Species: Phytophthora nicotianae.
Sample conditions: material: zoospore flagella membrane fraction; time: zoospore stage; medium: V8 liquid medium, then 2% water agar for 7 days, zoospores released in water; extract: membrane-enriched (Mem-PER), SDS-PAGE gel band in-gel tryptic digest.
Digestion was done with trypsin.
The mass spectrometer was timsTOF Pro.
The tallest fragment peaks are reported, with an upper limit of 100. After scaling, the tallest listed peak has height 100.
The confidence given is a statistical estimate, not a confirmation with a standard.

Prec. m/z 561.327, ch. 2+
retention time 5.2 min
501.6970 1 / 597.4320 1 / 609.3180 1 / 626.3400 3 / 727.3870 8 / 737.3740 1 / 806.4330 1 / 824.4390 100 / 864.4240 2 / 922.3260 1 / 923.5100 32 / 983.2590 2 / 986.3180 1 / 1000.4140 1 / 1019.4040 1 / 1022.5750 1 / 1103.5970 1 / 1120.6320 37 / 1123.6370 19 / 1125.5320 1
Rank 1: VVVPTNSHIR
Confidence: 99%
Alternative assignments: none close
Formula: C49H84N16O14 | Calculated monoisotopic mass: 1120.6353 Da | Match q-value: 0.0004 | Order not fixed by the main ion series: N6-R10
Peak labels:
- 609.3180: y5-NH3+
- 626.3400: y5+
- 727.3870: y6+
- 806.4330: y7-H2O+
- 824.4390: y7+
- 923.5100: y8+
- 1022.5750: y9+